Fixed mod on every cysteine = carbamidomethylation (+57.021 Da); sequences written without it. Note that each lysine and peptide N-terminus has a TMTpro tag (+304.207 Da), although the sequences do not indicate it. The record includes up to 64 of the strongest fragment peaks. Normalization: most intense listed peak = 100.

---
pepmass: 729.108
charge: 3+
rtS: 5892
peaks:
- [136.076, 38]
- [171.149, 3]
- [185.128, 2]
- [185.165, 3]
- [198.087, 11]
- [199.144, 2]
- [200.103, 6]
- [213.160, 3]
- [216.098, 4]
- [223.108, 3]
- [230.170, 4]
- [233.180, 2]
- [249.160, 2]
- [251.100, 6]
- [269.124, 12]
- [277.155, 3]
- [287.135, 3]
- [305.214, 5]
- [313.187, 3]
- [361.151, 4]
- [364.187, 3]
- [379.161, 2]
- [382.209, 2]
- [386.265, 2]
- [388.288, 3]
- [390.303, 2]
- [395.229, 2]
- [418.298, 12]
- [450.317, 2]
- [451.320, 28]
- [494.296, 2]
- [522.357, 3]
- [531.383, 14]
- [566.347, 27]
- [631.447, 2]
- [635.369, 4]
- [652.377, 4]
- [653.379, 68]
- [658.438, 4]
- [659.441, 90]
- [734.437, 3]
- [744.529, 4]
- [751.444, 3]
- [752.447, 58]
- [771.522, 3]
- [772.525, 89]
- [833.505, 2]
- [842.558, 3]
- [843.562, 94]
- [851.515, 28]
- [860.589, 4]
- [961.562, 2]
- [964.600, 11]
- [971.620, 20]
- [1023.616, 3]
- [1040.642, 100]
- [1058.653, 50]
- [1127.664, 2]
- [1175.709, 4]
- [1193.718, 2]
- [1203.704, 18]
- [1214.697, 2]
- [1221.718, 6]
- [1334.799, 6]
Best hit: ILQIAQSYLVVSDK
Probability: 99%
Other possibilities: none
Modified residues: only the fixed ones; Intensity explained: 93%; Backbone bonds with an ion: 13 of 13; Precursor neutral mass: 2184.302 Da
Explained peaks: b7-H2O at 1040.64 | b5 at 843.56 | b3 at 659.44 | b4 at 772.53 | y3 at 653.38 | y4 at 752.45 | b7 at 1058.65 | Imm-Y at 136.08 | y1 at 451.32 | y5 at 851.52 | y2 at 566.35 | b6 at 971.62 | b8-H2O at 1203.70 | b2 at 531.38 | AQS-H2O internal at 269.12 | b1 at 418.30 | y6 at 964.60 | QS-H2O internal at 198.09 | AQ internal at 200.10 | b8 at 1221.72 | b9 at 1334.80 | cleaved tag at 305.21 | a4 at 744.53 | QS internal at 216.10 | QSY-H2O internal at 361.15 | y3-H2O at 635.37 | SYL internal at 364.19 | QIA internal at 313.19 | YL internal at 277.16 | y4-H2O at 734.44 | AQS internal at 287.14 | LV-CO internal at 185.17 | VV-CO internal at 171.15 | LV internal at 213.16 | a1 at 390.30 | YL-CO internal at 249.16 | y7 at 1127.66 | QSY internal at 379.16 | y8 at 1214.70 | a3 at 631.45 | VV internal at 199.14 | y5-H2O at 833.51 | IA internal at 185.13 | a8 at 1193.72

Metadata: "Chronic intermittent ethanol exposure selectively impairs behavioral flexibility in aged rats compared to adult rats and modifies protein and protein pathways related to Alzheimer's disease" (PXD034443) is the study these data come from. Organism(s): Rattus norvegicus. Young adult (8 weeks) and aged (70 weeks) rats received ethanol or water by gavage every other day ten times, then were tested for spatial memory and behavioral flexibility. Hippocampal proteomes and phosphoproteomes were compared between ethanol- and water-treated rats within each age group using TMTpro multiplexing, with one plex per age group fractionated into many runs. The sample: material: hippocampus; time: aged (70 weeks old at start); tmt mix: ethanol gavage and water gavage rats; fraction: 1. The protein sample was treated with trypsin for digestion. What were the spectra measured on? Q Exactive HF.